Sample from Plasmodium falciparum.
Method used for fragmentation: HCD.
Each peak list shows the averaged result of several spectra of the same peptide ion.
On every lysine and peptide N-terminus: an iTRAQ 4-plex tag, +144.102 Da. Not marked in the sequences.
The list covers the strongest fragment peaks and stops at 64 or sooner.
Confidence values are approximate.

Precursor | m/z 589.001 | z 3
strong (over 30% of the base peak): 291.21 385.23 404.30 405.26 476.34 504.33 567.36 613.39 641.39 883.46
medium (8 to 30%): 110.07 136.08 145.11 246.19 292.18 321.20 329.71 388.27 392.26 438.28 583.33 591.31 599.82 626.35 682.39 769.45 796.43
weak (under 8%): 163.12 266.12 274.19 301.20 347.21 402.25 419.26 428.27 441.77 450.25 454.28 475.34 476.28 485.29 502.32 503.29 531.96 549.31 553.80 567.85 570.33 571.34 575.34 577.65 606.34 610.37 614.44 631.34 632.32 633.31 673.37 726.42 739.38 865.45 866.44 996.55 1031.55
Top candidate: FLVHQLSNDYIK [confident, 99%]
Mods: only the fixed ones | Elemental formula: C77[13C]6H129N19[15N]2O21 | Calculated mass: 1763.9814 Da | Intensity explained: 79% | Residues whose order the peaks leave open: none
Peak labels:
110.07  H immonium
136.08  Y immonium
145.11  whole tag
266.12  HQ internal
274.19  y1-NH3
291.21  y1
292.18  b1
321.20  b4++
385.23  b5++
404.30  y2
405.26  b2
441.77  b6++
476.28  b7-H2O++
476.34  a3
485.29  b7++
504.33  b3
553.80  y8-H2O++
567.36  y3
583.33  prec-NH3+++
591.31  b9-NH3++
599.82  b9++
613.39  a4
631.34  y9++
641.39  b4
682.39  y4
769.45  b5
796.43  y5
865.45  y6-H2O
866.44  y6-NH3
883.46  y6
996.55  y7